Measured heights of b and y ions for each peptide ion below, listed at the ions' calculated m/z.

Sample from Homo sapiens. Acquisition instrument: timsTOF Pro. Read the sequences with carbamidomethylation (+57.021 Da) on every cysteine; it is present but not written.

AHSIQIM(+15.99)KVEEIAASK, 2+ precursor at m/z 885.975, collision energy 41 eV
296.14: 852 = b3; 376.22: 622 = y4; 650.36: 1000 = b6; 747.39: 378 = y7; 797.40: 662 = b7
1282.65: 648 = b11

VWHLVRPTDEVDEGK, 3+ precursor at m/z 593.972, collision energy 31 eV
286.15: 314 = b2; 333.18: 263 = y3; 396.17: 117 = y7^2; 396.24: 140 = b6^2; 423.21: 305 = b3
448.20: 270 = y4; 495.22: 229 = y9^2; 536.30: 124 = b4; 547.27: 83 = y5; 552.80: 162 = b9^2
573.28: 263 = y10^2; 617.32: 219 = b10^2; 622.81: 346 = y11^2; 666.86: 232 = b11^2; 676.31: 219 = y6
679.35: 425 = y12^2; 724.37: 168 = b12^2; 747.88: 1000 = y13^2; 788.89: 200 = b13^2; 791.34: 73 = y7
791.47: 76 = b6; 817.40: 143 = b14^2; 840.92: 260 = y14^2; 892.39: 213 = y8; 989.44: 152 = y9
1332.71: 35 = b11

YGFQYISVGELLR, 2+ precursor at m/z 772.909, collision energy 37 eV
368.16: 520 = b3; 401.29: 158 = y3; 496.22: 571 = b4; 530.33: 254 = y4; 587.35: 627 = y5
659.28: 429 = b5; 686.42: 288 = y6; 772.37: 175 = b6; 773.45: 1000 = y7; 859.40: 294 = b7
886.54: 282 = y8; 958.47: 418 = b8; 1049.60: 192 = y9; 1177.66: 232 = y10

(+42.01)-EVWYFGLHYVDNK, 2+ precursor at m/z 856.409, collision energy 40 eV
261.16: 234 = y2; 271.13: 641 = b2; 376.18: 469 = y3; 457.21: 1000 = b3; 475.25: 469 = y4
620.27: 156 = b4; 638.31: 883 = y5; 767.34: 172 = b5; 775.37: 297 = y6; 824.36: 195 = b6
888.46: 250 = y7; 937.45: 86 = b7; 945.48: 297 = y8; 1074.50: 188 = b8; 1092.55: 375 = y9
1237.57: 211 = b9; 1255.61: 172 = y10

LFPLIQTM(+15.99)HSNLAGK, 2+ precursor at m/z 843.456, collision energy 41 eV
204.13: 632 = y2; 261.16: 1000 = b2; 275.17: 248 = y3; 358.21: 974 = b3; 388.26: 359 = y4
471.30: 974 = b4; 502.30: 564 = y5; 584.38: 667 = b5; 589.33: 778 = y6; 712.44: 427 = b6
726.39: 410 = y7; 813.49: 111 = b7; 873.42: 461 = y8; 960.52: 188 = b8; 974.47: 470 = y9
1097.58: 316 = b9; 1102.53: 778 = y10; 1184.61: 111 = b10; 1215.61: 367 = y11; 1328.70: 513 = y12
1425.75: 342 = y13

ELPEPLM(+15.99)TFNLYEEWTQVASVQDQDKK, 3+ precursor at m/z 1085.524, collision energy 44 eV
243.13: 812 = b2; 275.21: 1000 = y2; 340.19: 99 = b3; 390.23: 792 = y3; 469.23: 713 = b4
518.29: 208 = y4; 623.33: 564 = y11^2; 633.32: 455 = y5; 673.85: 624 = y12^2; 679.37: 435 = b6
761.38: 643 = y6; 826.40: 624 = b7; 831.41: 574 = y14^2; 860.45: 228 = y7; 927.45: 99 = b8
947.48: 287 = y8; 977.46: 337 = y16^2; 1018.52: 218 = y9; 1034.01: 346 = y17^2; 1074.52: 604 = b9
1091.03: 307 = y18^2; 1117.58: 129 = y10; 1164.56: 852 = y19^2; 1215.08: 485 = y20^2; 1245.64: 327 = y11
1288.60: 426 = y21^2; 1301.64: 119 = b11; 1345.14: 455 = y22^2; 1346.69: 475 = y12; 1393.67: 149 = y23^2
1458.19: 238 = y24^2; 1506.72: 634 = y25^2

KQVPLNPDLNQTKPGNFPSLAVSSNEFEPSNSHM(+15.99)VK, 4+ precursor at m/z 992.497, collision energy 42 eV
246.18: 593 = y2; 257.16: 535 = b2; 356.23: 546 = b3; 393.22: 616 = y3; 453.28: 465 = b4
458.22: 616 = y8^2; 522.74: 477 = y9^2; 530.28: 640 = y4; 566.37: 244 = b5; 596.28: 686 = y10^2
617.31: 314 = y5; 624.34: 651 = b11^2; 674.86: 267 = b12^2; 680.41: 477 = b6; 717.82: 116 = y12^2
731.35: 244 = y6; 738.91: 896 = b13^2; 777.46: 140 = b7; 804.85: 674 = y14^2; 818.38: 128 = y7
889.90: 663 = y16^2; 892.49: 302 = b8; 915.44: 604 = y8; 946.50: 337 = b17^2; 1005.57: 116 = b9
1038.49: 907 = y19^2; 1038.55: 488 = b19^2; 1044.48: 616 = y9; 1095.09: 349 = b20^2; 1119.62: 116 = b10
1180.14: 604 = b22^2; 1191.55: 256 = y10; 1223.66: 651 = b23^2; 1246.08: 744 = y23^2; 1247.67: 582 = b11
1320.59: 116 = y11; 1324.20: 896 = b25^2; 1388.72: 1000 = b26^2; 1526.77: 837 = b28^2; 1608.70: 349 = y14

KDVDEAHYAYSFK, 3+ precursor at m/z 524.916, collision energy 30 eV
244.13: 429 = b2; 294.18: 327 = y2; 308.16: 308 = y5^2; 343.20: 269 = b3; 381.21: 590 = y3
398.19: 558 = b7^2; 458.22: 494 = y7^2; 458.22: 410 = b4; 479.72: 77 = b8^2; 493.74: 583 = y8^2
515.24: 385 = b9^2; 544.28: 539 = y4; 558.26: 295 = y9^2; 587.27: 333 = b5; 596.77: 186 = b10^2
615.31: 1000 = y5; 615.77: 378 = y10^2; 640.28: 385 = b11^2; 658.30: 583 = b6; 665.31: 577 = y11^2
713.82: 564 = b12^2; 722.82: 782 = y12^2; 778.38: 808 = y6; 795.36: 429 = b7; 915.44: 372 = y7
958.43: 77 = b8; 986.47: 289 = y8; 1029.46: 179 = b9; 1230.54: 147 = y10

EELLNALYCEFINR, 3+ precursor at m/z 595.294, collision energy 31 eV
289.16: 857 = y2; 485.26: 1000 = b4; 549.31: 779 = y4; 670.34: 792 = b6; 678.36: 857 = y5
783.42: 545 = b7; 838.39: 493 = y6; 1001.45: 130 = y7